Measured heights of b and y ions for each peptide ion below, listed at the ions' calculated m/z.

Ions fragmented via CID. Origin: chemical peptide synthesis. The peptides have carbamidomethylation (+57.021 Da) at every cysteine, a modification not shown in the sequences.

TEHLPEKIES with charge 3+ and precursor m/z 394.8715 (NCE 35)
231.098 78 (b2), 235.092 83 (y2),
241.124 47 (b4^2), 289.650 86 (b5^2),
351.687 999 (y6^2), 354.172 232 (b6^2),
368.156 434 (b3), 408.229 96 (y7^2),
418.219 50 (b7^2), 476.271 167 (y4),
476.759 256 (y8^2), 481.241 353 (b4),
539.282 876 (b9^2), 541.280 438 (y9^2),
578.293 25 (b5), 605.314 136 (y5),
702.367 200 (y6), 707.336 22 (b6),
815.451 19 (y7), 835.431 26 (b7)

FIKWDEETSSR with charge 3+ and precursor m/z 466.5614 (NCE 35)
175.095 31 (y3^2), 175.119 31 (y1),
225.619 86 (y4^2), 261.160 269 (b2),
262.151 133 (y2), 288.171 4 (b4^2),
290.140 42 (y5^2), 345.684 104 (b5^2),
349.183 399 (y3), 354.662 18 (y6^2),
389.255 63 (b3), 410.205 345 (b6^2),
412.175 25 (y7^2), 450.231 701 (y4),
474.727 94 (b7^2), 505.215 26 (y8^2),
525.251 178 (b8^2), 569.262 999 (y9^2),
575.334 15 (b4), 579.273 252 (y5),
612.283 9 (b10^2), 625.804 120 (y10^2),
690.361 99 (b5), 708.316 19 (y6),
819.404 120 (b6), 823.343 4 (y7),
948.446 59 (b7), 1009.422 16 (y8),
1049.494 1 (b8)

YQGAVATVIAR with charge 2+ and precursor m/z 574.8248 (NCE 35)
175.119 13 (y1), 246.156 38 (y2),
280.182 26 (y5^2), 292.129 334 (b2),
349.151 73 (b3), 359.240 78 (y3),
365.235 3 (y7^2), 420.188 122 (b4),
429.264 12 (y9^2), 458.309 64 (y4),
493.293 47 (y10^2), 519.256 142 (b5),
559.356 175 (y5), 590.293 38 (b6),
630.393 487 (y6), 691.341 20 (b7),
729.462 326 (y7), 790.409 23 (b8),
800.499 63 (y8), 857.520 999 (y9),
903.493 23 (b9), 974.531 12 (b10),
985.579 8 (y10)

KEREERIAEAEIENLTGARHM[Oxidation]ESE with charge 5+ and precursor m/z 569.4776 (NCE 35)
235.092 11 (y2), 258.145 2 (b2),
272.148 1 (b4^2), 276.816 3 (b6^3),
311.468 4 (y8^3), 336.669 2 (b5^2),
338.189 1 (b8^3), 345.150 1 (y9^3),
364.135 4 (y3), 381.204 12 (b9^3),
382.845 9 (y10^3), 402.669 3 (y6^2),
404.883 40 (b10^3), 414.720 9 (b6^2),
420.859 19 (y11^3), 447.897 286 (b11^3),
466.698 55 (y8^2), 471.262 8 (b7^2),
485.591 95 (b12^3), 501.568 123 (y13^3),
506.780 6 (b8^2), 511.170 18 (y4),
517.222 213 (y9^2), 528.606 78 (b13^3),
543.289 22 (b4), 544.583 13 (y14^3),
573.764 11 (y10^2), 604.315 47 (b15^3),
606.820 108 (b10^2), 630.786 640 (y11^2),
648.229 39 (y5), 657.004 16 (b17^3),
671.341 999 (b11^2), 672.331 215 (b5),
672.649 215 (y18^3), 695.307 512 (y12^2),
724.683 7 (y19^3), 727.884 364 (b12^2),
732.717 14 (b19^3), 751.849 193 (y13^2),
767.697 8 (y20^3), 778.403 4 (b20^3),
792.405 106 (b13^2), 804.331 13 (y6),
810.712 2 (y21^3), 816.370 13 (y14^2),
828.432 4 (b6), 849.426 100 (b14^2),
851.889 13 (y15^2), 870.429 2 (b22^3),
875.368 4 (y7), 899.440 1 (b23^3),
905.759 6 (y23^3), 905.968 6 (b15^2),
916.410 2 (y16^2), 932.389 12 (y8),
956.492 1 (b16^2), 1008.471 1 (y18^2),
1012.553 1 (b8), 1020.521 1 (b18^2),
1033.437 10 (y9), 1141.596 1 (b9),
1146.521 1 (y10)